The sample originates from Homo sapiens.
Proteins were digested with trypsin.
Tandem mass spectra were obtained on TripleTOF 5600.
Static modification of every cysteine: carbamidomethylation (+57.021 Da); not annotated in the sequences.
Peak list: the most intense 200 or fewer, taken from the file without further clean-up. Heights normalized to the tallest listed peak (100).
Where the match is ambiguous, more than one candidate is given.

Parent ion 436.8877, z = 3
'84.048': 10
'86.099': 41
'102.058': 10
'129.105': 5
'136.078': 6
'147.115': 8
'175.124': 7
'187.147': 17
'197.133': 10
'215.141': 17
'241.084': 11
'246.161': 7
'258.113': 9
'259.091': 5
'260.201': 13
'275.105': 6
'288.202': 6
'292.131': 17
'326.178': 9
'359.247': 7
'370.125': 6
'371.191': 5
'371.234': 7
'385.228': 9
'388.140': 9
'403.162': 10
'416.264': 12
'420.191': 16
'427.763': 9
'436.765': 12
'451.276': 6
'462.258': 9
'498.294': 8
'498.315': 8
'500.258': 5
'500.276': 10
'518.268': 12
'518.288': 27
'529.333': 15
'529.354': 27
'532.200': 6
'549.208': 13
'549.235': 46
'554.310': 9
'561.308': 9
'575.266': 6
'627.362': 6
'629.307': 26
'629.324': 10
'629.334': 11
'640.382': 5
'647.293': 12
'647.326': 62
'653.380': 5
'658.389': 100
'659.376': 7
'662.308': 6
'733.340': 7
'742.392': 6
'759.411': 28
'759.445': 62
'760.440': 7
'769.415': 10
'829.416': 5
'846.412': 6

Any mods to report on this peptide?
The answer is no.

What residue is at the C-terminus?
K, that is, lysine.

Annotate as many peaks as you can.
[(86.099, "imm. L/I"), (129.105, "y1-H2O"), (136.078, "imm. Y"), (147.115, "y1"), (260.201, "y2"), (275.105, "b2-NH3"), (292.131, "b2"), (371.234, "y3-H2O"), (388.140, "int. EEE"), (403.162, "b3-NH3"), (420.191, "b3"), (500.258, "y8-H2O 2+"), (500.276, "y4-H2O"), (518.288, "y4"), (532.200, "b4-NH3"), (549.235, "b4"), (629.307, "y5-H2O"), (647.326, "y5"), (662.308, "b5"), (742.392, "y6-H2O")]

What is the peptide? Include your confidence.
1) YQQELEEEIK, probability 0.99

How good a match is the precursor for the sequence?
Calculated m/z 436.8821 implies an error of +12.8 ppm.